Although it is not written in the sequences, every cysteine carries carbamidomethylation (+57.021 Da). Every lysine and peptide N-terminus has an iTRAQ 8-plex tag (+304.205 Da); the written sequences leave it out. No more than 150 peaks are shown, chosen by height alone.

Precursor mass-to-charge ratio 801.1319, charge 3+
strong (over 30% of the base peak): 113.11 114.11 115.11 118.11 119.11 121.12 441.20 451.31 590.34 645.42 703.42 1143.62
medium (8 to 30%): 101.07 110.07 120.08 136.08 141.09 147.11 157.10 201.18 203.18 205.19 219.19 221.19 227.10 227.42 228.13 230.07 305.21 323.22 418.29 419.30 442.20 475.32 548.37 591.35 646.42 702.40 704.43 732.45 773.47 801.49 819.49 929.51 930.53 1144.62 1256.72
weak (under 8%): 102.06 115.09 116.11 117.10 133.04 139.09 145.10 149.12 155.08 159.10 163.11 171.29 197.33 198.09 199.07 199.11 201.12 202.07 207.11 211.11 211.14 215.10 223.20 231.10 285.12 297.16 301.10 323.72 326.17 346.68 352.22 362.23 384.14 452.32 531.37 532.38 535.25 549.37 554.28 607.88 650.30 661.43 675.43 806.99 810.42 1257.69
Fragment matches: 101.07 is Imm-Q | 102.06 is Imm-E | 113.11 is reporter | 114.11 is reporter | 115.11 is reporter | 116.11 is reporter | 117.10 is reporter | 118.11 is reporter | 119.11 is reporter | 121.12 is reporter | 199.11 is int(PE-CO) | 211.14 is int(IP) | 215.10 is int(VD) | 227.10 is int(PE) | 228.13 is int(VQ) | 305.21 is intact tag | 323.22 is y3++ | 323.72 is y3++ M+1 | 362.23 is b1+ | 441.20 is int(PEVD) | 442.20 is int(PEVD) M+1 | 451.31 is y1+ | 452.32 is y1+ M+1 | 475.32 is b2+ | 548.37 is y2+ | 549.37 is y2+ M+1 | 590.34 is b3+ | 591.35 is b3+ M+1 | 645.42 is y3+ | 646.42 is y3+ M+1 | 675.43 is a4+ | 703.42 is b4+ | 704.43 is b4+ M+1 | 732.45 is y4+ | 819.49 is y5+ | 929.51 is b6+ | 930.53 is y6-NH3+ | 1143.62 is b8+ | 1144.62 is b8+ M+1 | 1256.72 is b9+
Best match: GLDIPEVDLVVQSSPPK (99%)
Elemental formula: C94[13C]14H181N25[15N]2O33
Theoretical neutral mass: 2400.3726 Da
Precursor error: +0.5 ppm
Explained intensity: 69%
Bonds covered: 12 of 16
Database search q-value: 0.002

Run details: Sample from Capra hircus. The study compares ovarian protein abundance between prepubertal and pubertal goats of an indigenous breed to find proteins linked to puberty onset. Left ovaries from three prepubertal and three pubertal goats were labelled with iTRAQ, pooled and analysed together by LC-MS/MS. The sample: strain: Anhui white goat; material: ovary; itraq mix: prepubertal and pubertal ovaries. Digested with trypsin. Instrument used: Q Exactive HF.